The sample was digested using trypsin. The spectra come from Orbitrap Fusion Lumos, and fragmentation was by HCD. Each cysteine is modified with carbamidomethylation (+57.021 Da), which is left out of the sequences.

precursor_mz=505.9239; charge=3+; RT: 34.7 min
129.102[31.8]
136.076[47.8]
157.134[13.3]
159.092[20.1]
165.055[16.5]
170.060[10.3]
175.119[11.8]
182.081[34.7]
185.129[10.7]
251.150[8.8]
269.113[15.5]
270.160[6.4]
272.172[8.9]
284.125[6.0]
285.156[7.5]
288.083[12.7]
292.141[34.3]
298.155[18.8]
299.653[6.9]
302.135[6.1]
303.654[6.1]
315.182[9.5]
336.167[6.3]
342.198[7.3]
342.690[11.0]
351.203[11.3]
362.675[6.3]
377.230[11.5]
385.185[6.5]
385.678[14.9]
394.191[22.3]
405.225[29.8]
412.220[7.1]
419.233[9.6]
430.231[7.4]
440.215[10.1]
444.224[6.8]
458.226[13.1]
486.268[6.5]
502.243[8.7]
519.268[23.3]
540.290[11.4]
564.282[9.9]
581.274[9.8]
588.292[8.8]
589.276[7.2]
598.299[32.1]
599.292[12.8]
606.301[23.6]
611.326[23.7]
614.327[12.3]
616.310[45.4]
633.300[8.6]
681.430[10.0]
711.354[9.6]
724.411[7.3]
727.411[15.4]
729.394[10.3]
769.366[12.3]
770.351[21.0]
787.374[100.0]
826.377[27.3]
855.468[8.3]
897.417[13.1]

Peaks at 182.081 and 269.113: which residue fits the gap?
The interval measures 87.032 and matches serine (S), residue mass 87.032.

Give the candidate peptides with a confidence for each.
- WKEATIPGHLNSY | 99%

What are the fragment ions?
182.081	y1
269.113	y2
633.300	y5
787.374	y7
394.191	y7++
315.182	b2
444.224	b3
616.310	b5
729.394	b6
769.366	y7-H2O
770.351	y7-NH3
385.185	y7-H2O++
385.678	y7-NH3++
298.155	b2-NH3
598.299	b5-H2O
299.653	b5-H2O++
251.150	int. HL
284.125	int. EAT-H2O
292.141	int. PGH
302.135	int. EAT
405.225	int. IPGH
430.231	int. KEAT
519.268	int. PGHLN
606.301	int. PGHLNS
136.076	imm(Y)
159.092	imm(W)

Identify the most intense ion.
The peak at m/z 787.374 belongs to y7, i.e. the last 7 residues (PGHLNSY), charge 1+.

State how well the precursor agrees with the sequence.
By calculation the m/z is 505.9245, which means an error of -1.3 ppm.